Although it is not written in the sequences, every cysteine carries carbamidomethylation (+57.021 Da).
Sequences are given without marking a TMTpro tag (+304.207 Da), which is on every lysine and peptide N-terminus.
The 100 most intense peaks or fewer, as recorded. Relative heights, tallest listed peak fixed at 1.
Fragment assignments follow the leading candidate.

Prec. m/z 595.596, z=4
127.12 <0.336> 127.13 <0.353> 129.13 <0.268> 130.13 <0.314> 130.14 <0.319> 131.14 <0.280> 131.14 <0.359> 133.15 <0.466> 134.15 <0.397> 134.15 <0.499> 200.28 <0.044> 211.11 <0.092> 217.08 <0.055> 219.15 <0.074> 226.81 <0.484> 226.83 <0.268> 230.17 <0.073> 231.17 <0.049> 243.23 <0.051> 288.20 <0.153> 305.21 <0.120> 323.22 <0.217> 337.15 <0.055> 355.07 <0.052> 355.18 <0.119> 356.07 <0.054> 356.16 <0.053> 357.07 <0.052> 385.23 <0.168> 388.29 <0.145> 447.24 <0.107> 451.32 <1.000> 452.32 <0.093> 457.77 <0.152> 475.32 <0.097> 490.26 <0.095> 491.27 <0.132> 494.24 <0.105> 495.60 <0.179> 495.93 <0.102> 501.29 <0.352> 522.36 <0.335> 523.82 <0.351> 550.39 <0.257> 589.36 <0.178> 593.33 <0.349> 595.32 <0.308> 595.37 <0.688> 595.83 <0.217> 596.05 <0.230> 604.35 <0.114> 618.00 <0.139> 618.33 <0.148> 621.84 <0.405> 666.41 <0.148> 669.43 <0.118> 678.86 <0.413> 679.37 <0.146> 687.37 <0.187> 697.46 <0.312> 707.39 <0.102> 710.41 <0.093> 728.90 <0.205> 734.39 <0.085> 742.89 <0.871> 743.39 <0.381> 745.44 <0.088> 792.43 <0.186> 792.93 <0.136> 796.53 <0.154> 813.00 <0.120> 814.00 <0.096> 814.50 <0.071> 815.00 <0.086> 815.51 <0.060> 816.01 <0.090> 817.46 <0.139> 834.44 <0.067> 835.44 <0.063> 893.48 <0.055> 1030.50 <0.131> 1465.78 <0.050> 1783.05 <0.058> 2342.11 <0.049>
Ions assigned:
y1	451.32
y2	550.39
y3	697.46
y4	796.53
b6 2+	457.77
b7 2+	501.29
b9 2+	593.33
b10 2+	621.84
b11 2+	678.86
b12 2+	742.89
b13 2+	792.43
b12-NH3 2+	734.39
int PSGN	356.16
tag ion	305.21
tag reporter	127.12
tag reporter	127.13
tag reporter	129.13
tag reporter	130.13
tag reporter	130.14
tag reporter	131.14
tag reporter	131.14
tag reporter	133.15
tag reporter	134.15
tag reporter	134.15
y1 13C	452.32
b11 2+ 13C	679.37
b12 2+ 13C	743.39
b13 2+ 13C	792.93
Possible identities:
  GREPAVSPSGNQVVFVK: 99%
Modifications: only the fixed ones
Calculated mass: 2378.3567 Da
Intensity explained: 54%
Cleavages seen: 10 of 16
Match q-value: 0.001
Species: Bdellovibrio bacteriovorus
Order not fixed by the main ion series: G1-V6, P8-S9

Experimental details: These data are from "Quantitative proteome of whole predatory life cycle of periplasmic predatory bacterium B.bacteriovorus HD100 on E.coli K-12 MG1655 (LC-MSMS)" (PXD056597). The material is from Bdellovibrio bacteriovorus HD100. The sample: strain: HD100 and K-12 MG1655; material: cell pellet; genotype: wild type; medium: Ca/HEPES buffer. Digestion protease: trypsin. The instrument in this experiment was Orbitrap Fusion Lumos.